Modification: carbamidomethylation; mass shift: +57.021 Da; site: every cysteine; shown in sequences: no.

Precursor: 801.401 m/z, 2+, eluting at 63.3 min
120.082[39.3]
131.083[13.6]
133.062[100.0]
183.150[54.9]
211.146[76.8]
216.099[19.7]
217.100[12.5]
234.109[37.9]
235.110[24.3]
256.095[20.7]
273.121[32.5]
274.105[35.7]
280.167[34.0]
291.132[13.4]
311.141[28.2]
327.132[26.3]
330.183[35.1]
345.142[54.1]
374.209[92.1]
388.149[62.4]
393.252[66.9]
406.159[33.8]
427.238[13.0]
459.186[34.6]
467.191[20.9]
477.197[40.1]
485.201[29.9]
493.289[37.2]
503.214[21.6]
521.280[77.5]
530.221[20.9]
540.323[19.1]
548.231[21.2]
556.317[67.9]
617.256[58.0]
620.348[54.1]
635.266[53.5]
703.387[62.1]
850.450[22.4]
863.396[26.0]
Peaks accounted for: 120.082 = Imm-F | 133.062 = y1 | 183.150 = LP-CO internal | 211.146 = LP internal | 216.099 = y2-H2O | 217.100 = b2-H2O | 234.109 = y2 | 235.110 = b2 | 273.121 = y3-H2O | 274.105 = y3-NH3 | 291.132 = y3 | 311.141 = YF internal | 330.183 = b3-H2O | 345.142 = SAAD internal | 374.209 = PLY internal | 388.149 = y4-H2O | 406.159 = y4 | 427.238 = b4-H2O | 459.186 = y5-H2O | 477.197 = y5 | 521.280 = PLYF internal | 530.221 = y6-H2O | 540.323 = b5-H2O | 548.231 = y6 | 617.256 = y7-H2O | 620.348 = PLYFV internal | 635.266 = y7 | 703.387 = b6-H2O | 850.450 = b7-H2O | 863.396 = y9-H2O
Match: FSLPLYFVSAADGTN - 99%
Mods: none; Formula: C75H108N16O23; Calculated monoisotopic mass: 1600.7773 Da; Explained intensity: 79%; Bonds covered: 8 of 14; Measured neutral mass: 1600.787 Da

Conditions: This sample is of Homo sapiens origin. Fragmentation used: HCD.